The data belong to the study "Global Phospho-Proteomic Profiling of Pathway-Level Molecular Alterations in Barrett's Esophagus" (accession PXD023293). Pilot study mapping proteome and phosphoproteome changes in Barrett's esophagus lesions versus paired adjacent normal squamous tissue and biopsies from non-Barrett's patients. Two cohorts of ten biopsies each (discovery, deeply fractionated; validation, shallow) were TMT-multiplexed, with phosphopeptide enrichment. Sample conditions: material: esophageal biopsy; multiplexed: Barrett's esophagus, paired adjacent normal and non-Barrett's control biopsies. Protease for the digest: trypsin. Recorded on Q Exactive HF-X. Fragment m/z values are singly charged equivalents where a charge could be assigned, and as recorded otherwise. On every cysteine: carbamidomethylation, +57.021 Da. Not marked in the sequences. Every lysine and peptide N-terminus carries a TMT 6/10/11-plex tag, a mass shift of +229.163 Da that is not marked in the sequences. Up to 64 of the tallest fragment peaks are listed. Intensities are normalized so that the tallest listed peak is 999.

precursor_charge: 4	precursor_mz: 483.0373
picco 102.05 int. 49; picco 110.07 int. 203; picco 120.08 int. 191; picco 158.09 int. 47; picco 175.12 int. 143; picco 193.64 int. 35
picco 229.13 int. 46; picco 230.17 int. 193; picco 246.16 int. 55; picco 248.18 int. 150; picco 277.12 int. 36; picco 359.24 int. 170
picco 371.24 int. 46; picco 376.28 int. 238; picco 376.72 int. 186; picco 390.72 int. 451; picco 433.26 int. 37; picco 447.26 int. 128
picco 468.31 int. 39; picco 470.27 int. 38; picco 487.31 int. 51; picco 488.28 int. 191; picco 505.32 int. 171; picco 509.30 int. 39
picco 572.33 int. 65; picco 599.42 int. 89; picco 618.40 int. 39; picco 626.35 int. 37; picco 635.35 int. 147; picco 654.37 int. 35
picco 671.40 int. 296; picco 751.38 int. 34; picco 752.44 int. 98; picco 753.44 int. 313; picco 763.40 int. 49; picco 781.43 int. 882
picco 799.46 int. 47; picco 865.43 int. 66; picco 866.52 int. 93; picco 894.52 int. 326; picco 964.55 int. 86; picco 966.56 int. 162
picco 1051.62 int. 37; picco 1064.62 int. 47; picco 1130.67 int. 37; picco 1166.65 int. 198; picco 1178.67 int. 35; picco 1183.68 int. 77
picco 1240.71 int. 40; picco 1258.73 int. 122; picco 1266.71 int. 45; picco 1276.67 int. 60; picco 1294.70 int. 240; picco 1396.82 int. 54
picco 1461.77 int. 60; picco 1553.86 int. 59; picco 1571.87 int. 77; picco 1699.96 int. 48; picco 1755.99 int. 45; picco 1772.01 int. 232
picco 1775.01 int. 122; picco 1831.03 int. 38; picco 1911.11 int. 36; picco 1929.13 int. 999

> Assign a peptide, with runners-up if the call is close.
RVADQLRDQLEK - confident

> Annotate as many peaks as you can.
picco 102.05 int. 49 [immonium E]; picco 110.07 int. 203 [none]; picco 120.08 int. 191 [none]; picco 158.09 int. 47 [none]; picco 175.12 int. 143 [none]; picco 193.64 int. 35 [b(1)(2+)]
picco 229.13 int. 46 [none]; picco 230.17 int. 193 [cleaved tag]; picco 246.16 int. 55 [none]; picco 248.18 int. 150 [none]; picco 277.12 int. 36 [none]; picco 359.24 int. 170 [none]
picco 371.24 int. 46 [none]; picco 376.28 int. 238 [y(1)]; picco 376.72 int. 186 [none]; picco 390.72 int. 451 [none]; picco 433.26 int. 37 [none]; picco 447.26 int. 128 [none]
picco 468.31 int. 39 [b(2)-NH3]; picco 470.27 int. 38 [none]; picco 487.31 int. 51 [y(2)-H2O]; picco 488.28 int. 191 [none]; picco 505.32 int. 171 [y(2)]; picco 509.30 int. 39 [y(6)(2+)]
picco 572.33 int. 65 [none]; picco 599.42 int. 89 [none]; picco 618.40 int. 39 [y(3)]; picco 626.35 int. 37 [none]; picco 635.35 int. 147 [none]; picco 654.37 int. 35 [b(4)-NH3]
picco 671.40 int. 296 [b(4)]; picco 751.38 int. 34 [none]; picco 752.44 int. 98 [none]; picco 753.44 int. 313 [none]; picco 763.40 int. 49 [none]; picco 781.43 int. 882 [none]
picco 799.46 int. 47 [b(5)]; picco 865.43 int. 66 [none]; picco 866.52 int. 93 [none]; picco 894.52 int. 326 [none]; picco 964.55 int. 86 [none]; picco 966.56 int. 162 [none]
picco 1051.62 int. 37 [b(7)-NH3]; picco 1064.62 int. 47 [none]; picco 1130.67 int. 37 [y(7)]; picco 1166.65 int. 198 [b(8)-NH3]; picco 1178.67 int. 35 [none]; picco 1183.68 int. 77 [b(8)]
picco 1240.71 int. 40 [y(8)-H2O]; picco 1258.73 int. 122 [y(8)]; picco 1266.71 int. 45 [none]; picco 1276.67 int. 60 [none]; picco 1294.70 int. 240 [b(9)-NH3]; picco 1396.82 int. 54 [none]
picco 1461.77 int. 60 [none]; picco 1553.86 int. 59 [b(11)]; picco 1571.87 int. 77 [none]; picco 1699.96 int. 48 [none]; picco 1755.99 int. 45 [none]; picco 1772.01 int. 232 [none]
picco 1775.01 int. 122 [none]; picco 1831.03 int. 38 [none]; picco 1911.11 int. 36 [none]; picco 1929.13 int. 999 [parent]

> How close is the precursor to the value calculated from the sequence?
Taking 483.0375 as the calculated m/z, the error equals -0.4 ppm.

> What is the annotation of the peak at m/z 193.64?
The peak at m/z 193.64 belongs to b(1)(2+), i.e. the first residue (R), charge 2+.

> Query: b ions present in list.
b1, b4, b5, b8 and b11.